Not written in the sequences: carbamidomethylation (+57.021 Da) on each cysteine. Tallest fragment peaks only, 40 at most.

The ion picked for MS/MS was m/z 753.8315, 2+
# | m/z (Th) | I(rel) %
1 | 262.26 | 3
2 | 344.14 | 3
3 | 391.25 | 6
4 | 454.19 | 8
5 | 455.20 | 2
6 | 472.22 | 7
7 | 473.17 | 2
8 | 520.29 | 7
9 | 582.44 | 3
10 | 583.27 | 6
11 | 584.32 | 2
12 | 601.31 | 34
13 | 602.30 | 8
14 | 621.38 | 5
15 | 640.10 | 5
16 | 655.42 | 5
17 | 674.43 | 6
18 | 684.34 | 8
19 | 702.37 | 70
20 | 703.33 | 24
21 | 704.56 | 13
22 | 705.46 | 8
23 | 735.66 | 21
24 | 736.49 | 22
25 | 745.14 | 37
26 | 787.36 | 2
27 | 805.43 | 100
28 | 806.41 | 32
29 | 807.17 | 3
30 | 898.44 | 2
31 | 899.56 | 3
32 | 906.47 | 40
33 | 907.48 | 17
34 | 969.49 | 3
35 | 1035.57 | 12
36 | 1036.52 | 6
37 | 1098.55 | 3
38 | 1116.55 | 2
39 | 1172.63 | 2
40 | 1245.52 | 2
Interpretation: (+27.99)-LDSQETPSTEESR [0.45]; else LDS(+27.99)QETPSTEESR [0.45]
Organism: Saccharomyces cerevisiae
Observed mass: 1505.648 Da
Annotation (best match):
y2	262.26
b3	344.14
y3	391.25
b4-18	454.19
b4	472.22
b4 13C	473.17
y4	520.29
y10^2	582.44
b5-18	583.27
b5-17	584.32
b5	601.31
b5 13C	602.30
y5	621.38
b6-18	684.34
b6	702.37
b6 13C	703.33
prec-18^2	745.14
y7-18	787.36
y7	805.43
y7 13C	806.41
y8	906.47
y8 13C	907.48
b9-18	969.49
y9	1035.57
y9 13C	1036.52
b10-18	1098.55
b10	1116.55
b11	1245.52

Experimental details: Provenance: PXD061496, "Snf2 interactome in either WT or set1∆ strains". Sample organism: Saccharomyces cerevisiae. Conditions of this sample: material: Snf2-GFP affinity purification; extract: GFP nanobody pull-down, in-gel trypsin digest. Proteins were proteolysed with trypsin. Instrument for these spectra: Orbitrap Fusion. The fragment scans are low resolution (about ±0.5 m/z).